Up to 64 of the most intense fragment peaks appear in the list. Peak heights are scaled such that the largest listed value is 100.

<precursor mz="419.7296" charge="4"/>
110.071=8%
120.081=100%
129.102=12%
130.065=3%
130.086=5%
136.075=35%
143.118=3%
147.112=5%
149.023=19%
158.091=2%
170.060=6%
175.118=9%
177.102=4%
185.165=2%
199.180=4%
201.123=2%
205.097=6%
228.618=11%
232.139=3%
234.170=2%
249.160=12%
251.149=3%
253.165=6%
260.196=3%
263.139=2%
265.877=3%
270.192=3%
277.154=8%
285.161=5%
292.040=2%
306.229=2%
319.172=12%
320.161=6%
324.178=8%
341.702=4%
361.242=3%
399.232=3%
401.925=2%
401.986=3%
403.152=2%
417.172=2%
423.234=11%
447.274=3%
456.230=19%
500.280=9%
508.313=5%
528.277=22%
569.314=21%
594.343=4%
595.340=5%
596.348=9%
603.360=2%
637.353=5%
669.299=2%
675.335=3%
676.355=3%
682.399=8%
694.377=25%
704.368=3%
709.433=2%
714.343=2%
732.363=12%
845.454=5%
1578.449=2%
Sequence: LREEFGVYLIHSGR [0.99]
Modifications: none
Formula: C76H118N22O21
Matched intensity: 68%
Bonds covered: 11 of 13
Measured neutral mass: 1674.889 Da
Fragment ions:
imm H 110.071
imm F 120.081
imm Y 136.075
y1-17 158.091
y1 175.118
internal FG-28 177.102
internal FG 205.097
y4^2 228.618
y2 232.139
internal YL-28 249.160
internal IH 251.149
b2-17 253.165
internal VY 263.139
b2 270.192
internal YL 277.154
y5^2 285.161
y3 319.172
internal GVY 320.161
y6^2 341.702
b3 399.232
y7^2 423.234
y4 456.230
a4 500.280
b4 528.277
y5 569.314
y6 682.399
a6 704.368
b6 732.363
y7 845.454

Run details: The proteins had been digested by trypsin. Acquisition details: instrument Q Exactive, fragmentation HCD.